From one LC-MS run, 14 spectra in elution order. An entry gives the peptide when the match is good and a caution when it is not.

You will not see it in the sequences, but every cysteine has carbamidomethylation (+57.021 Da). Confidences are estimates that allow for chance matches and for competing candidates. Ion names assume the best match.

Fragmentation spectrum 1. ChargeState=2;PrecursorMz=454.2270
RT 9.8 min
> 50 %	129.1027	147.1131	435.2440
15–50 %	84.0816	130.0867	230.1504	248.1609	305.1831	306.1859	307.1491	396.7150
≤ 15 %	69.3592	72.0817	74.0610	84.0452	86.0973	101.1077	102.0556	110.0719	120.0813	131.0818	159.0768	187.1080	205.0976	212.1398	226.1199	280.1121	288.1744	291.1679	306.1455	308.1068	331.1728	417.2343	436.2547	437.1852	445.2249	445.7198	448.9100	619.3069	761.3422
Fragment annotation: 147.1131 is y1 +K; 396.7150 is y7^2+; 761.3422 is b7; 129.1027 is y1-H2O; 130.0867 is y1-NH3; 445.2249 is precursor-H2O^2+; 445.7198 is precursor-NH3^2+; 84.0816 is imm. K-NH3; 86.0973 is imm. L/I; 101.1077 is imm. K
Assignment: DRLSSSDK
P(correct): 90%

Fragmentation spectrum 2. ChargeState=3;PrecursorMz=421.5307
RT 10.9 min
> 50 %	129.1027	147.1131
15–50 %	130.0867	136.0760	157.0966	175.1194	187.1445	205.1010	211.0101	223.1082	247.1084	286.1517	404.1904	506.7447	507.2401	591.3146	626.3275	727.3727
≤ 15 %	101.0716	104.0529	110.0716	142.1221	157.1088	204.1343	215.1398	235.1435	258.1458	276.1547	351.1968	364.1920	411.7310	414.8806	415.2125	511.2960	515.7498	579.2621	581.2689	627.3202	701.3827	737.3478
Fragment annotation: 258.1458 is y4^2+; 515.7498 is y9^2+; 581.2689 is y10^2+ +M; 506.7447 is y9-H2O^2+; 507.2401 is y9-NH3^2+; 205.1010 is a2; 101.0716 is imm. Q; 104.0529 is imm. M
Assignment: TMQENSGPRKD
P(correct): 70%

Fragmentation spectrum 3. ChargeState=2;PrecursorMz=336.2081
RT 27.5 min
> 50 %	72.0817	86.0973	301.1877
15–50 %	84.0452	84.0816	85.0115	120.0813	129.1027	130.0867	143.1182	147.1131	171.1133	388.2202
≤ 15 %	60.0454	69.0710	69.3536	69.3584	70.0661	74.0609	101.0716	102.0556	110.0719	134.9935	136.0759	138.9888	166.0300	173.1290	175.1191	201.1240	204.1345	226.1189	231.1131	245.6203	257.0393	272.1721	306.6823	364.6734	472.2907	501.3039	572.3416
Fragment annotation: 147.1131 is y1 +K; 204.1345 is y2 +G; 301.1877 is y3 +P; 388.2202 is y4 +S; 501.3039 is y5 +I; 572.3416 is y6 +A; 171.1133 is b2 +VA; 129.1027 is y1-H2O; 130.0867 is y1-NH3; 143.1182 is a2; 173.1290 is internal-IS-CO; 201.1240 is internal-IS; 60.0454 is imm. S; 70.0661 is imm. P; 72.0817 is imm. V; 84.0816 is imm. K-NH3; 86.0973 is imm. L/I
Assignment: VAISPGK
P(correct): 99%

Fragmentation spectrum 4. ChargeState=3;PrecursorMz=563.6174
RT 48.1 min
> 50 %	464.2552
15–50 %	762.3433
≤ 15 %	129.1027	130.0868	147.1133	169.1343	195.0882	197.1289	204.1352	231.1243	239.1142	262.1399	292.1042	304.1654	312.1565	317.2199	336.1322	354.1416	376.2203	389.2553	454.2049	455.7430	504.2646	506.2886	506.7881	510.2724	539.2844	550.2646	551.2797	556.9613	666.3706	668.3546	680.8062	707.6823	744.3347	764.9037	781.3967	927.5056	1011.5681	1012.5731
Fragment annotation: 147.1133 is y1 +K; 262.1399 is y2 +D; 927.5056 is y8; 464.2552 is y8^2+; 668.3546 is y12^2+; 239.1142 is b2 +HT; 354.1416 is b3 +D; 550.2646 is b5 +PV; 762.3433 is b7 +PD; 129.1027 is y1-H2O; 130.0868 is y1-NH3; 455.7430 is y8-NH3^2+; 336.1322 is b3-H2O; 744.3347 is b7-H2O; 169.1343 is internal-PV-CO; 197.1289 is internal-PV; 312.1565 is internal-DPV; 666.3706 is internal-PRAVNQ
Assignment: HTDPVPDPRAVNQDK
P(correct): 90%

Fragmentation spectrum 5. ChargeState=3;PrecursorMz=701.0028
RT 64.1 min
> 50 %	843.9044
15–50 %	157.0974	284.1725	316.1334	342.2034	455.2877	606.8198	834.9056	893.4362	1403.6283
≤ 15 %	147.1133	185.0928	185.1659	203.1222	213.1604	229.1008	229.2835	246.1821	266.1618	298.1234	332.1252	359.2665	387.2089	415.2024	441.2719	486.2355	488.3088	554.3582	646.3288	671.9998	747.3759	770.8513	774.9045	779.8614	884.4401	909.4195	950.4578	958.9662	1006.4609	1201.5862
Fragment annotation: 147.1133 is y1 +K; 284.1725 is y2 +H; 486.2355 is y4 +SD; 843.9044 is y13^2+; 893.4362 is y14^2+ +V; 958.9662 is y15^2+ +M; 185.0928 is b2 +SP; 316.1334 is b3 +M; 415.2024 is b4 +V; 909.4195 is b15^2+; 266.1618 is y2-H2O; 834.9056 is y13-H2O^2+; 884.4401 is y14-H2O^2+; 298.1234 is b3-H2O; 157.0974 is a2; 387.2089 is a4; 229.1008 is internal-PM
Assignment: SPMVPYHIRQYQDSDHK
P(correct): 90%

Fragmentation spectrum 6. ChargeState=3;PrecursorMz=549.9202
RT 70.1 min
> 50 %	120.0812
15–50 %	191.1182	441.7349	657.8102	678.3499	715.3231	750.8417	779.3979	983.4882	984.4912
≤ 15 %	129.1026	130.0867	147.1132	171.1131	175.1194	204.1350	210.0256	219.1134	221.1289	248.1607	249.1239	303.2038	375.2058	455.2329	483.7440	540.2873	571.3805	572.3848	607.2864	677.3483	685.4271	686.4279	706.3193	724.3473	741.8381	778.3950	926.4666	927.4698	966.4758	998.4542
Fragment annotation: 175.1194 is y1 +R; 441.7349 is y7^2+; 607.2864 is y10^2+ +SED; 657.8102 is y11^2+ +T; 715.3231 is y12^2+ +D; 750.8417 is y13^2+ +A; 219.1134 is b2 +FA; 706.3193 is y12-H2O^2+; 741.8381 is y13-H2O^2+; 191.1182 is a2; 120.0812 is imm. F
Assignment: FADTSEDGMTRVYR
P(correct): 90%

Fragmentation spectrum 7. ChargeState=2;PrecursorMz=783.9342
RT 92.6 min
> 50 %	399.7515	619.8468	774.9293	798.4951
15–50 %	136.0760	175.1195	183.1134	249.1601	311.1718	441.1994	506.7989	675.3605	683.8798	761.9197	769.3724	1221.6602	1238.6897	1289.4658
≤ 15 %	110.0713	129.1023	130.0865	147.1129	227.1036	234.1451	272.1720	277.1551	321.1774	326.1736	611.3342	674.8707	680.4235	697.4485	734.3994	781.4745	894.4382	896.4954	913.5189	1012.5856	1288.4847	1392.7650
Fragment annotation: 175.1195 is y1 +R; 697.4485 is y6; 798.4951 is y7 +T; 399.7515 is y7^2+; 913.5189 is y8 +D; 1012.5856 is y9 +V; 506.7989 is y9^2+; 1238.6897 is y11 +PE; 619.8468 is y11^2+; 683.8798 is y12^2+ +Q; 734.3994 is y13^2+ +T; 769.3724 is b7; 680.4235 is y6-NH3; 781.4745 is y7-NH3; 896.4954 is y8-NH3; 1221.6602 is y11-NH3; 611.3342 is y11-NH3^2+; 674.8707 is y12-H2O^2+; 675.3605 is y12-NH3^2+; 183.1134 is b2-H2O; 311.1718 is b3-H2O; 774.9293 is precursor-H2O^2+; 227.1036 is internal-PE; 326.1736 is internal-PEV; 441.1994 is internal-PEVD
Assignment: VTQPEVDTPLGRVR
P(correct): 99%

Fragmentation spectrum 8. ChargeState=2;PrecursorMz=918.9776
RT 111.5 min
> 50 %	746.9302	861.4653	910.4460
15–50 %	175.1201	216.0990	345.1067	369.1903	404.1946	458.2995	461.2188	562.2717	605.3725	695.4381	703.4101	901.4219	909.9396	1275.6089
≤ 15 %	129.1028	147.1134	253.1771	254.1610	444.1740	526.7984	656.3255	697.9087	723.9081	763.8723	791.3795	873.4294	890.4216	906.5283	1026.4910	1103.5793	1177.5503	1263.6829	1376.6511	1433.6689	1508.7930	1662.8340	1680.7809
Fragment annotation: 175.1201 is y1 +R; 695.4381 is y6; 526.7984 is y9^2+ +EVE; 746.9302 is y13^2+; 861.4653 is y15^2+ +ND; 345.1067 is b3 +DND; 444.1740 is b4 +V; 656.3255 is b6 +LV; 1662.8340 is b15; 906.5283 is y8-NH3; 1263.6829 is y11-NH3
Assignment: DNDVLVEEVEPAPVRR
P(correct): 90%

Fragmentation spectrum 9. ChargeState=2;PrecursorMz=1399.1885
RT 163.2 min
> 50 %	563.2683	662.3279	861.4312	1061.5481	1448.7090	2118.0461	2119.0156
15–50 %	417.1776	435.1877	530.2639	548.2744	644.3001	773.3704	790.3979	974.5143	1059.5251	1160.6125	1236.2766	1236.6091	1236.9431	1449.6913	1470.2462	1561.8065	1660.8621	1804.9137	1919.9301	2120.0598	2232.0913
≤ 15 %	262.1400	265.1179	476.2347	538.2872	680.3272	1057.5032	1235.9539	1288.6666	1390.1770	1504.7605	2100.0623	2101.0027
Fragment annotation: 262.1400 is y2 +DK; 476.2347 is y4 +DV; 563.2683 is y5 +S; 662.3279 is y6 +V; 790.3979 is y7 +Q; 861.4312 is y8 +A; 974.5143 is y9 +L; 1061.5481 is y10 +S; 1160.6125 is y11 +V; 1288.6666 is y12 +Q; 1448.7090 is y13 +C; 1561.8065 is y14 +I; 1660.8621 is y15 +V; 1804.9137 is y17 +GS; 1919.9301 is y18 +D; 2118.0461 is y20 +PT; 1059.5251 is y20^2+; 2232.0913 is y21 +N; 265.1179 is b2 +TY; 680.3272 is b6; 773.3704 is y7-NH3; 2101.0027 is y20-NH3; 435.1877 is b4-H2O; 548.2744 is b5-H2O; 2119.0156 is b20-NH3; 1390.1770 is precursor-H2O^2+
Assignment: TYSTINPTDGSVICQVSLAQVSDVDK
P(correct): 99%

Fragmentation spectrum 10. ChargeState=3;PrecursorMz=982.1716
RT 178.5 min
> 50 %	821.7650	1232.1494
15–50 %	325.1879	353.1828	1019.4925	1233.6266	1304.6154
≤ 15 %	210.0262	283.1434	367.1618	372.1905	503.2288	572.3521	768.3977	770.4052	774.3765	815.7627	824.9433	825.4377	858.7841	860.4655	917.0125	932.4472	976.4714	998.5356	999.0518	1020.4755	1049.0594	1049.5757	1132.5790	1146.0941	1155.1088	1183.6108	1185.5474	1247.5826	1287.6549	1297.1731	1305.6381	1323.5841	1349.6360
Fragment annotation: 572.3521 is y5; 768.3977 is y14^2+; 824.9433 is y15^2+ +L; 860.4655 is y16^2+ +A; 917.0125 is y17^2+ +L; 998.5356 is y18^2+ +Y; 1049.0594 is y19^2+ +T; 1155.1088 is y21^2+ +PD; 1183.6108 is y22^2+ +G; 1232.1494 is y23^2+ +P; 353.1828 is b4; 1146.0941 is y21-H2O^2+; 1287.6549 is y24-H2O^2+; 325.1879 is a4; 367.1618 is internal-PGPD; 825.4377 is y15^2+ isotope
Assignment: [Gln->pyro-Glu]-QAGIEPGPDTYLALLNAHAERGDIGQVR
P(correct): 90%

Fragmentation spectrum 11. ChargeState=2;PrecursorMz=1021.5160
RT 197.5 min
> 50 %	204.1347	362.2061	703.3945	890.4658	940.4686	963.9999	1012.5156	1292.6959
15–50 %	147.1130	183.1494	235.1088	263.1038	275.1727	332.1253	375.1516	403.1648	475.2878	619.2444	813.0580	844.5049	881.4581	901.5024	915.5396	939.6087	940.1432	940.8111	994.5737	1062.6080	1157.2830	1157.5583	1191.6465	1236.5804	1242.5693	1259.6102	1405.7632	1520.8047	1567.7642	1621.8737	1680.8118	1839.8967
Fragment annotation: 147.1130 is y1 +K; 204.1347 is y2 +G; 275.1727 is y3 +A; 362.2061 is y4 +S; 475.2878 is y5 +L; 844.5049 is y9; 915.5396 is y10 +A; 1062.6080 is y11 +F; 1191.6465 is y12 +E; 1292.6959 is y13 +T; 1405.7632 is y14 +L; 703.3945 is y14^2+; 1520.8047 is y15 +D; 1621.8737 is y16 +T; 890.4658 is y18^2+ +SA; 963.9999 is y19^2+ +F; 263.1038 is b2 +DF; 1567.7642 is b15; 1680.8118 is b16 +L; 881.4581 is y18-H2O^2+; 332.1253 is b3-H2O; 403.1648 is b4-H2O; 619.2444 is b6-H2O; 235.1088 is a2; 1012.5156 is precursor-H2O^2+; 375.1516 is internal-SATD
Assignment: DFSATDLTEFAARAALSAGK
P(correct): 99%

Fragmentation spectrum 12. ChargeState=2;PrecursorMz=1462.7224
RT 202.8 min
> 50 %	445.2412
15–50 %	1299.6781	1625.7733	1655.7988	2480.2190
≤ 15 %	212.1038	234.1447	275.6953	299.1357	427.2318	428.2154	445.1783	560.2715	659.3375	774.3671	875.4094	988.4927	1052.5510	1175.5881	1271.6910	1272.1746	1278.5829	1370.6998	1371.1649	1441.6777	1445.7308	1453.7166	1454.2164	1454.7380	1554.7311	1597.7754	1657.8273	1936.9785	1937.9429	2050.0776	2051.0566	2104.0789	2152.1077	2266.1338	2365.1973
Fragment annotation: 234.1447 is y2 +SK; 445.2412 is y4 +PN; 560.2715 is y5 +D; 659.3375 is y6 +V; 774.3671 is y7 +D; 875.4094 is y8 +T; 988.4927 is y9 +L; 1299.6781 is y12 +PTI; 1370.6998 is y13 +A; 2104.0789 is y19; 1052.5510 is y19^2+; 1175.5881 is y21^2+ +MD; 1278.5829 is b12; 1554.7311 is b14 +YL; 1625.7733 is b15 +A; 1936.9785 is b18 +PTI; 2266.1338 is b21 +LTD; 2365.1973 is b22 +V; 2480.2190 is b23 +D; 427.2318 is y4-H2O; 428.2154 is y4-NH3; 1597.7754 is a15; 1453.7166 is precursor-H2O^2+; 1454.2164 is precursor-NH3^2+; 212.1038 is internal-PN; 299.1357 is internal-PNS
Assignment: IAFGGEMDEATRYLAPTILTDVDPNSK
P(correct): 90%

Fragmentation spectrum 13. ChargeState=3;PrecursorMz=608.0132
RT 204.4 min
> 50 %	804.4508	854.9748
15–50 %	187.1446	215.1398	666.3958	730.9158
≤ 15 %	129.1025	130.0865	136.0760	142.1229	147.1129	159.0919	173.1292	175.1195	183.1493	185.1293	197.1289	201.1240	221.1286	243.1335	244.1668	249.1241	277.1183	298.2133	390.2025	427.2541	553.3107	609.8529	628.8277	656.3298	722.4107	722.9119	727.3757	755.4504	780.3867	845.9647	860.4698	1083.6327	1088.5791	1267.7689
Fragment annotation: 175.1195 is y1 +R; 553.3107 is y8^2+; 609.8529 is y9^2+ +I; 666.3958 is y10^2+ +L; 730.9158 is y11^2+ +E; 804.4508 is y12^2+ +F; 854.9748 is y13^2+ +T; 215.1398 is b2 +IT; 1088.5791 is y8-NH3; 845.9647 is y13-H2O^2+; 197.1289 is b2-H2O; 187.1446 is a2; 221.1286 is internal-TF-CO; 243.1335 is internal-EL; 249.1241 is internal-TF; 277.1183 is internal-FE; 390.2025 is internal-FEL; 136.0760 is imm. Y
Assignment: ITFELIYQELLQRR
P(correct): 99%

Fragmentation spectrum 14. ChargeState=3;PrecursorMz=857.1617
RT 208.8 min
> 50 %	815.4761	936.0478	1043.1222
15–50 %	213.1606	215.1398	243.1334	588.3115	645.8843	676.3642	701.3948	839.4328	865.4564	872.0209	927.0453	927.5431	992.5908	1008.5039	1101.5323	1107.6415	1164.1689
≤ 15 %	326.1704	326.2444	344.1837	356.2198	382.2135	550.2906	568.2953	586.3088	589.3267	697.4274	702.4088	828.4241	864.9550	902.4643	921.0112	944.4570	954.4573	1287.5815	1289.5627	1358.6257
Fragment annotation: 645.8843 is y11^2+; 815.4761 is y14^2+ +PLE; 872.0209 is y15^2+ +L; 936.0478 is y16^2+ +Q; 992.5908 is y17^2+ +I; 1043.1222 is y18^2+ +T; 1107.6415 is y19^2+ +E; 1164.1689 is y20^2+ +L; 243.1334 is b2 +EI; 356.2198 is b3 +L; 586.3088 is b5 +ET; 701.3948 is y12-H2O^2+; 927.0453 is y16-H2O^2+; 927.5431 is y16-NH3^2+; 568.2953 is b5-H2O; 215.1398 is a2; 326.1704 is internal-LET-H2O; 344.1837 is internal-LET
Assignment: EILETIQLPLEHPELLSLGLRR
P(correct): 90%

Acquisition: The sample was sourced from Mus musculus. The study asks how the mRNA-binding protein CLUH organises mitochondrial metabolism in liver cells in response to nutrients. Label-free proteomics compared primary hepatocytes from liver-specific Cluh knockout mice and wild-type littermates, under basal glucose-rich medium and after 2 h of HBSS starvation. Proteins extracted in 4% SDS, acetone precipitated, reduced/alkylated, LysC/trypsin digested, SDB-RPS StageTip desalted; Easy nLC 1000 with 50 cm C18 column, 240 min gradient, Q Exactive Plus DDA top10 HCD; MaxQuant LFQ. Sample details: material: primary hepatocytes; genotype: liver-specific Cluh knockout. Protease for the digest: trypsin. Ions fragmented via HCD.